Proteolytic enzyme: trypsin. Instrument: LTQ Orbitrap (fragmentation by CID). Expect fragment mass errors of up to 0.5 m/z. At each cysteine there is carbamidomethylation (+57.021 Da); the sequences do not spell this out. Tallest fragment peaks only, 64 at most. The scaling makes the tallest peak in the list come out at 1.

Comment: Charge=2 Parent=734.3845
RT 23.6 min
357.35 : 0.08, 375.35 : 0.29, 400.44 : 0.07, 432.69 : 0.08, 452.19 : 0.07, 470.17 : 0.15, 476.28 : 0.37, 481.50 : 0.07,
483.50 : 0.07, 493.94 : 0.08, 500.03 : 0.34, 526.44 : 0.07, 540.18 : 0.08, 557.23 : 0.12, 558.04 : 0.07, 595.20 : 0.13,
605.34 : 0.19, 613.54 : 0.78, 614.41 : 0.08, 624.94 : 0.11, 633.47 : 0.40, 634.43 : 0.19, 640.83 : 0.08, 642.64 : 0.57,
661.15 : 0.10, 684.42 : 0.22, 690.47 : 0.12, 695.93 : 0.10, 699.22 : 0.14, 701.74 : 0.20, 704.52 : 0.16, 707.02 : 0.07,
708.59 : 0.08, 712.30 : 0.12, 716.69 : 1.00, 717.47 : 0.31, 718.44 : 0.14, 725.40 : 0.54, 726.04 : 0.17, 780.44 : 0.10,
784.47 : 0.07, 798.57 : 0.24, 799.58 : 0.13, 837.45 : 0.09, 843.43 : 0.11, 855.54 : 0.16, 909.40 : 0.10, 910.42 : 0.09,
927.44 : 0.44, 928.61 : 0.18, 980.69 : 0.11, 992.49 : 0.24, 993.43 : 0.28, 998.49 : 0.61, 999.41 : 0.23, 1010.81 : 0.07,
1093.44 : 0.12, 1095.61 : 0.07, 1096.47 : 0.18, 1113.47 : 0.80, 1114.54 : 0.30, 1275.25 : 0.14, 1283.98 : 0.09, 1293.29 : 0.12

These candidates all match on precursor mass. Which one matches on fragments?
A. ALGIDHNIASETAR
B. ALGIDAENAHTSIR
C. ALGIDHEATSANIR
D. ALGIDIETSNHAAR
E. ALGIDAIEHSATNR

Answer: B (ALGIDAENAHTSIR). Matched fragment ions of the b and y series: 13 for A, 19 for B, 11 for C, 11 for D and 12 for E.

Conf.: almost certain
Marked peaks:
- y3, 375.35
- y4, 476.28
- y5, 613.54
- y6, 684.42
- y7, 798.57
- y8, 927.44
- y9, 998.49
- y9++, 500.03
- y10, 1113.47
- y10++, 557.23
- y12++, 642.64
- y13++, 699.22
- b5, 470.17
- b8, 784.47
- b9, 855.54
- b10, 992.49
- b11, 1093.44
- y3-H2O, 357.35
- y7-H2O, 780.44
- y8-H2O, 909.40
- y10-H2O, 1095.61
- y10-NH3, 1096.47
- b5-H2O, 452.19
- b9-H2O, 837.45
- precursor-H2O++, 725.40
- y5 isotope, 614.41
- y7 isotope, 799.58
- y8 isotope, 928.61
- y9 isotope, 999.41
- y10 isotope, 1114.54